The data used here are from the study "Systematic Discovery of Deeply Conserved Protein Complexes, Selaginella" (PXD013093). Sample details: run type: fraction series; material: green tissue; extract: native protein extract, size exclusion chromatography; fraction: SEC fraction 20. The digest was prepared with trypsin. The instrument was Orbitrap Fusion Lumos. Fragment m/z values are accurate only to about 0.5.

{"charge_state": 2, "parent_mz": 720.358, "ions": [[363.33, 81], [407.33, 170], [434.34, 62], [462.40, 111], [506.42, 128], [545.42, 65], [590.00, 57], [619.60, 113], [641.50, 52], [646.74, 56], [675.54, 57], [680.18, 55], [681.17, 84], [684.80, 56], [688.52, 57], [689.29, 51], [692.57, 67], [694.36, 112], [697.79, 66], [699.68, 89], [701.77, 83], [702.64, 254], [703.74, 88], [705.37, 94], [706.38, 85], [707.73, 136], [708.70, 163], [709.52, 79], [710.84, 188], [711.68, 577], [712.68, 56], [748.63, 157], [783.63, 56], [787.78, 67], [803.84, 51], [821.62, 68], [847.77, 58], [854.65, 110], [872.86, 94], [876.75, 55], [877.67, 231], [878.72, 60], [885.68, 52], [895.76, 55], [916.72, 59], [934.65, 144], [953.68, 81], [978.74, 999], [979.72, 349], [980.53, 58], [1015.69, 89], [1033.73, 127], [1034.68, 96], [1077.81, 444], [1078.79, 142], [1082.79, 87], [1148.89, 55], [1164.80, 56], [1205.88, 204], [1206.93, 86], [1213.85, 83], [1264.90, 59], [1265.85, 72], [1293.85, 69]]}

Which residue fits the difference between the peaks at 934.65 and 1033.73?
The step is 99.08; valine (V) has residue mass 99.07 and matches it.

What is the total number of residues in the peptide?
13 residues long.

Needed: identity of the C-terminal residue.
The residue is lysine (K).

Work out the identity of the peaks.
  407.33 y(3) +MEK
  506.42 y(4) +V
  619.60 y(5) +L
  748.63 y(6) +E
  877.67 y(7) +E
  978.74 y(8) +T
  1077.81 y(9) +V
  1148.89 y(10) +A
  1205.88 y(11) +G
  363.33 b(4)
  462.40 b(5) +V
  692.57 b(7) +TE
  821.62 b(8) +E
  934.65 b(9) +L
  1033.73 b(10) +V
  1164.80 b(11) +M
  1293.85 b(12) +E
  545.42 b(6)-18
  675.54 b(7)-17
  916.72 b(9)-18
  1015.69 b(10)-18
  1265.85 a(12)
  711.68 parent-18(2+)
  878.72 y(7)+i
  979.72 y(8)+i
  1034.68 b(10)+i
  1078.79 y(9)+i
  1206.93 y(11)+i

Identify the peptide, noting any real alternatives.
FSGAVTEELVMEK
Assignment confidence: 99%
Also possible: n/a

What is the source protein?
SOUL heme-binding protein (SELMODRAFT_438881, D8R041), residues 310 to 322; it is shared, with other genes numbering 1.

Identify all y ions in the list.
y3, y4, y5, y6, y7, y8, y9, y10 and y11.